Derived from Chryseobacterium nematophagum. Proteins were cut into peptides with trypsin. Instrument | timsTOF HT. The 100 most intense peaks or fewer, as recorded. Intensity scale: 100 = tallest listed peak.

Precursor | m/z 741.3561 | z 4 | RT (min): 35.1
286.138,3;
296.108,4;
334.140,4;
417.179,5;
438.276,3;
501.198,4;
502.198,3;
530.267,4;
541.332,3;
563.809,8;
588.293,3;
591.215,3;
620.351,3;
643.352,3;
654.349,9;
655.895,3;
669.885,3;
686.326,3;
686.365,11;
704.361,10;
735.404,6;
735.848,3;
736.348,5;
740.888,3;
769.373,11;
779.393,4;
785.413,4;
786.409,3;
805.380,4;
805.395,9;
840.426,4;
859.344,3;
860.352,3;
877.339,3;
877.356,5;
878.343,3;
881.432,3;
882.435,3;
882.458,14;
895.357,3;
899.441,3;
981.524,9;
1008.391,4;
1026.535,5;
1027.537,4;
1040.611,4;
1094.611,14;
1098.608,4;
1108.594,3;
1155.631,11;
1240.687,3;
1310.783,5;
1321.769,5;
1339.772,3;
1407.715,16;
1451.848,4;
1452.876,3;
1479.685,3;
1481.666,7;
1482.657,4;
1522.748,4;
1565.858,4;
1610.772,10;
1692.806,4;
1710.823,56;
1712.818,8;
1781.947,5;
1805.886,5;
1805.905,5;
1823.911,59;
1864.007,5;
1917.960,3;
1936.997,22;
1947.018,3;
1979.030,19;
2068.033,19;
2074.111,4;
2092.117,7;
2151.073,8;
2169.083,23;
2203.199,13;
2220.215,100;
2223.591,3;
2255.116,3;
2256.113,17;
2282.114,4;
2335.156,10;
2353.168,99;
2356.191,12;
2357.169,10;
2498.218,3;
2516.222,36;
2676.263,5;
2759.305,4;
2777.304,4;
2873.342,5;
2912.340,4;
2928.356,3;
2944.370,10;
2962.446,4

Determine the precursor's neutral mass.
A neutral mass of 2961.395 Da follows from (m/z − 1.00728) × 4.

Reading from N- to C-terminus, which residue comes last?
Lysine, written K.

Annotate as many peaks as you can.
686.365 (y6), 1040.611 (y9), 1155.631 (y10), 1407.715 (y12), 704.361 (y12 2+), 1522.748 (y13), 805.395 (y14 2+), 1710.823 (y15), 1823.911 (y16), 1936.997 (y17), 2068.033 (y18), 2169.083 (y19), 2256.113 (y20), 2353.168 (y21), 2516.222 (y22), 2676.263 (y23), 2777.304 (y24), 895.357 (b8), 1692.806 (y15-H2O), 1805.886 (y16-H2O), 2151.073 (y19-H2O), 2335.156 (y21-H2O), 2498.218 (y22-H2O), 2759.305 (y24-H2O), 2873.342 (y25-H2O), 877.356 (b8-H2O), 1008.391 (b9-H2O), 417.179 (PSTM internal), 530.267 (PSTMI internal), 643.352 (PSTMII internal)

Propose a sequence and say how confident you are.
{"ANTC(+57.02)YPSTMIITSDHDDRVVPAHSFK": "99%"}

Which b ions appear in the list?
b8.